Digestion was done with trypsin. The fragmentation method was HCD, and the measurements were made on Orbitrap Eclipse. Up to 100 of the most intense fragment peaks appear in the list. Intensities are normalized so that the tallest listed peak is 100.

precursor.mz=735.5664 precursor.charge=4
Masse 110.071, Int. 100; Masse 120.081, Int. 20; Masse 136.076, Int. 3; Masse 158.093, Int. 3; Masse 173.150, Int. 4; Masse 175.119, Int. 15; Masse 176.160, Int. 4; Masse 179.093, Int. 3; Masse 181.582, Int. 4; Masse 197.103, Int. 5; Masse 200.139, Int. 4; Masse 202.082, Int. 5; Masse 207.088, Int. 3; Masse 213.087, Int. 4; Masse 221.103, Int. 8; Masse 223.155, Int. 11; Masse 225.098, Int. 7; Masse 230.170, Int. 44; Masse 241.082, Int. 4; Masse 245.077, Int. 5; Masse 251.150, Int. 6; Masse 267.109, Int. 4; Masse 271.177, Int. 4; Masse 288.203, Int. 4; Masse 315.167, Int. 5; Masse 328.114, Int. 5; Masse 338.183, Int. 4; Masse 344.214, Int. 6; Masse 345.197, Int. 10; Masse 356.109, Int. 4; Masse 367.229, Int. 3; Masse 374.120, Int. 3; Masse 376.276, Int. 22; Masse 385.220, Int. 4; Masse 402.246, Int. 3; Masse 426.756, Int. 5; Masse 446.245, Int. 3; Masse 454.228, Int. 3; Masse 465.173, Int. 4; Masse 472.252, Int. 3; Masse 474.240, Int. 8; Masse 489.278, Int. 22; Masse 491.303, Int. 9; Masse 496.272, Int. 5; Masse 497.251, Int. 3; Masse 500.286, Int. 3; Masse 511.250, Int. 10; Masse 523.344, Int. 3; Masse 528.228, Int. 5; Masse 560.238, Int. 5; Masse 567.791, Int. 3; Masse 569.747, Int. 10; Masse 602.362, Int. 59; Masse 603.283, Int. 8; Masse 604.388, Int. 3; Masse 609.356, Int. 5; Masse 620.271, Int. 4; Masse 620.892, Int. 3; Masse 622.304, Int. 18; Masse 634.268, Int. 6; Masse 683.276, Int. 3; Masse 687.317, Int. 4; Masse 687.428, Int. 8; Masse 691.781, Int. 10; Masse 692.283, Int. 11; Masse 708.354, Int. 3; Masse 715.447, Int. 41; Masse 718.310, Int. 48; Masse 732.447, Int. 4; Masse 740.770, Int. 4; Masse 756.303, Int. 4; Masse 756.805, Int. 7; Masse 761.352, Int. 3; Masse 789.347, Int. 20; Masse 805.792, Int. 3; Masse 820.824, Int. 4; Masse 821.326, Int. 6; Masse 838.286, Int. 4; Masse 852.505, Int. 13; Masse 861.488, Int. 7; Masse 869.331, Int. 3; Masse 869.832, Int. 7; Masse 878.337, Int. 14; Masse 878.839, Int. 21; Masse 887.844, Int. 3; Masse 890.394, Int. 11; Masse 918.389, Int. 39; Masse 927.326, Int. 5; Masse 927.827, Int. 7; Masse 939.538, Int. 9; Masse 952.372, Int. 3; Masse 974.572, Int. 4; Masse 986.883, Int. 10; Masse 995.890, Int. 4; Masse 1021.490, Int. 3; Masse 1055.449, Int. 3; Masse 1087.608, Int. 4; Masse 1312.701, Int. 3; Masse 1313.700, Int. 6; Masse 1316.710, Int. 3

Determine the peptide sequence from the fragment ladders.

For the precursor at m/z 735.5664 in charge state 4+, the neutral mass is 2938.236 Da.

Reading the y ions from the C-terminus, with water plus a proton (19.018) as the start:
y1 175.119: +156.101 = R
y2 288.203: +113.084 = L/I
y3 402.246: +114.043 = N
y4 489.278: +87.032 = S
y5 602.362: +113.084 = L/I
y6 715.447: +113.085 = L/I
y7 852.505: +137.058 = H
y8 939.538: +87.033 = S
The last y ion falls 1999.71 short of MH+, which corresponds to an open gap

In the b series, reading runs from the N-terminus and begins at a proton (1.007):
b1 345.197: +344.190 = D with the terminal +229.16
b2 474.240: +129.043 = E
b3 603.283: +129.043 = E
b4 718.310: +115.027 = D
b5 789.347: +71.037 = A
b6 918.389: +129.042 = E
b7 1055.449: +137.060 = H

Between the cleavages of b 1055.449 and y 939.538, by the precursor mass: 945.26 = an open gap

These steps get as far as [+229.1629]-DEEDAEH<945.26>SHLLSNLR, leaving the gaps open. L = Leu or Ile.

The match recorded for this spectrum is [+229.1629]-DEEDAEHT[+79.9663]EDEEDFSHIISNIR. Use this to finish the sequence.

Gap 945.26 -> T[+79.9663]EDEEDF (945.264)
Calculated mass 2938.234 Da; observed 2938.236 Da.

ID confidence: secure
Fragment annotation:
imm. H 110.071
y5 602.362
b4 718.310
tag ion 230.170
y6 715.447
b6 918.389
y4 489.278
b13-H3PO4++ isotope 878.839
imm. F 120.081
b5 789.347
y1 175.119
b13-H3PO4++ 878.337
y7 852.505
b10-H3PO4++ isotope 692.283
a6 890.394
int HI-CO 223.155
b8-H3PO4++ 569.747
b10-H3PO4++ 691.781
b1 345.197
y8 939.538
b3 603.283
b2 474.240
int SH 225.098
b11-H3PO4++ isotope 756.805
b13++ isotope 927.827
b12-H3PO4++ isotope 821.326
b9-H3PO4++ 634.268
int HI 251.150
int ED 245.077
y7++ 426.756
b13++ 927.326
b7++ 528.228
int ISN 315.167
int SN 202.082
int SH-CO 197.103
b10++ 740.770
y2-NH3 271.177
b11-H3PO4++ 756.303
y3-NH3 385.220
int EH 267.109
b12-H3PO4++ 820.824
int SHI 338.183
int EED-H2O 356.109
y2 288.203
b7 1055.449
y3 402.246
int EED 374.120
int SH-H2O 207.088
a5 761.352
y4-NH3 472.252
y1-NH3 158.093
a2 446.245